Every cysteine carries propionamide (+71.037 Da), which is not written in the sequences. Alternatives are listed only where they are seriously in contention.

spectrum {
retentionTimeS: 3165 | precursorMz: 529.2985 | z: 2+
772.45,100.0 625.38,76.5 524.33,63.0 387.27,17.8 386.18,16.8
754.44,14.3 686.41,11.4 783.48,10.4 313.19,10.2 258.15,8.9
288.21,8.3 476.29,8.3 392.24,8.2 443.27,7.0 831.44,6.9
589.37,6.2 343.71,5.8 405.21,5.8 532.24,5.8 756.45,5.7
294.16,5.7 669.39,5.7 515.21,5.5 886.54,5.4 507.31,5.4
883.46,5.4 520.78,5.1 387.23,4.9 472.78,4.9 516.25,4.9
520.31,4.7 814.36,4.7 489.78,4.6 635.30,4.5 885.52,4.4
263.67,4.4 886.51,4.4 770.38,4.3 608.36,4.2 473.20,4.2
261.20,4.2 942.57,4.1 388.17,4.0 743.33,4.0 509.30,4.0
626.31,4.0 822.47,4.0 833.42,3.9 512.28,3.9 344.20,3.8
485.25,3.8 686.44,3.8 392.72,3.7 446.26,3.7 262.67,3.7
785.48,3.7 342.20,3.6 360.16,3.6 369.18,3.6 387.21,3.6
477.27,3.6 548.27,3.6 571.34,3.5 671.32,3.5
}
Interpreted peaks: y2 +LR at 288.21, y3 +V at 387.27, y4 +H at 524.33, y4++ at 262.67, y5 +T at 625.38, y5++ at 313.19, y6 +F at 772.45, y7 +L at 885.52, y7++ at 443.27, b6 at 671.32, b7 +V at 770.38, b8 +L at 883.46, y4-NH3 at 507.31, y5-NH3 at 608.36, y6-H2O at 754.44, b5-H2O at 516.25, a3 at 258.15, prec-NH3++ at 520.78, internal-FTH at 386.18, internal-FTHV at 485.25
Putative IDs:
#1 DGLFTHVLR	very high, 99%
Modified residues: none; Matched intensity: 63%; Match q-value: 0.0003; Taxon: Homo sapiens; Measured neutral mass: 1056.582 Da; Termini: one end was not made by the enzyme; Residues whose order the peaks leave open: D1-G2

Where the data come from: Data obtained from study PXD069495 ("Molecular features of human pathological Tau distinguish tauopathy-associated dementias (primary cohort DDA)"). The material is from Homo sapiens. Conditions of this sample: material: cerebral cortex; clinical group: chronic traumatic encephalopathy; extract: sarkosyl-insoluble fraction. The peptides result from digestion with trypsin. The instrument was timsTOF Pro.